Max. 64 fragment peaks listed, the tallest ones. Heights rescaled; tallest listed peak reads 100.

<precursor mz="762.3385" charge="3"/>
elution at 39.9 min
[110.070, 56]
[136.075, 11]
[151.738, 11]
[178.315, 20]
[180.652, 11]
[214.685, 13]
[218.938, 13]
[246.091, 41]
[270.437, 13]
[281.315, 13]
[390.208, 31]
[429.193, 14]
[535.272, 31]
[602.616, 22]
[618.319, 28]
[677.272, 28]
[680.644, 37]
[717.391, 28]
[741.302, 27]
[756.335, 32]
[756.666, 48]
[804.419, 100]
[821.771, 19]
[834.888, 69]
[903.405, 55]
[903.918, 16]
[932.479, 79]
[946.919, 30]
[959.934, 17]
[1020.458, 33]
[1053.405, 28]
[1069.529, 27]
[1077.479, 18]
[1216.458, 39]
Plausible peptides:
* MNFSHGSYEYHQSVIDNTR [very strong, 99%]
Mass error: -1.3 ppm | Explained intensity: 83% | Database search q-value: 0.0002 | Measured neutral mass: 2283.994 Da
What each peak is: y7 (804.42) | y8 (932.48) | y14++ (834.89) | imm H (110.07) | y15++ (903.41) | prec-NH3+++ (756.67) | b2 (246.09) | b10 (1216.46) | y17+++ (680.64) | y17++ (1020.46) | prec-H2O+++ (756.34) | y9++ (535.27) | y3 (390.21) | y16++ (946.92) | y5 (618.32) | y6 (717.39) | b9 (1053.41) | b11++ (677.27) | y9 (1069.53) | b12++ (741.30) | y18++ (1077.48) | imm Y (136.08)

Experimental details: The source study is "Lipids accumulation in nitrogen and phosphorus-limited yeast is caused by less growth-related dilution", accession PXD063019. The study covers Yarrowia lipolytica and Rhodotorula toruloides. Sample details: strain: IFO0880; material: cells; method: label-free data-dependent acquisition, Orbitrap Fusion Lumos. Peptides were produced with trypsin as the protease. Fragmentation type: HCD.